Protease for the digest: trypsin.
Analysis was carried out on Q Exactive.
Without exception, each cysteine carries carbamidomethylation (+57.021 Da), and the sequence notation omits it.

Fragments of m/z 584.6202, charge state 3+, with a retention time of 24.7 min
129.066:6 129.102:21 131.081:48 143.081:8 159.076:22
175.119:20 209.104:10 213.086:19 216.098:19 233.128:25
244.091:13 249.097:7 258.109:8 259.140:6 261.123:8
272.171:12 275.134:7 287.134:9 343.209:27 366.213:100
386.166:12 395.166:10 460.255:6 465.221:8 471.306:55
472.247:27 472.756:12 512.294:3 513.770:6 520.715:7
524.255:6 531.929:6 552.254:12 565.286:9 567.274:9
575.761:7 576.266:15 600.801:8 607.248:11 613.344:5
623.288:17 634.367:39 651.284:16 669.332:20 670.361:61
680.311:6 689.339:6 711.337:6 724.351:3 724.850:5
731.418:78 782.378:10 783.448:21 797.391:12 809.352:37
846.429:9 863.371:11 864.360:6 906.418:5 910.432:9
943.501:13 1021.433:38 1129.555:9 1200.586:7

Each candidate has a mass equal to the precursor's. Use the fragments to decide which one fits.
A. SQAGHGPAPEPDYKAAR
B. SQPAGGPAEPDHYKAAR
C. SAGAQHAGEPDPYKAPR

C. Match counts for b and y ions: 3 for A, 2 for B and 21 for C.

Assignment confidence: 99%
Annotated peaks: 129.066 (internal AG); 131.081 (a2); 159.076 (b2); 175.119 (y1); 209.104 (internal HA); 213.086 (internal PD); 216.098 (b3); 233.128 (internal PY-CO); 258.109 (internal AGE); 259.140 (a4); 261.123 (internal PY); 272.171 (y2); 287.134 (b4); 343.209 (y3); 366.213 (y6(2+)); 395.166 (internal HAGE); 460.255 (internal PYKA); 471.306 (y4); 524.255 (a6); 531.929 (y15(3+)); 552.254 (b6); 565.286 (y10(2+)); 600.801 (y11(2+)); 623.288 (b7); 634.367 (y5); 669.332 (y12(2+)); 680.311 (b8); 724.351 (y13-H2O(2+)); 724.850 (y13-NH3(2+)); 731.418 (y6); 797.391 (y15(2+)); 809.352 (b9); 943.501 (y8); 1021.433 (b11); 1129.555 (y10)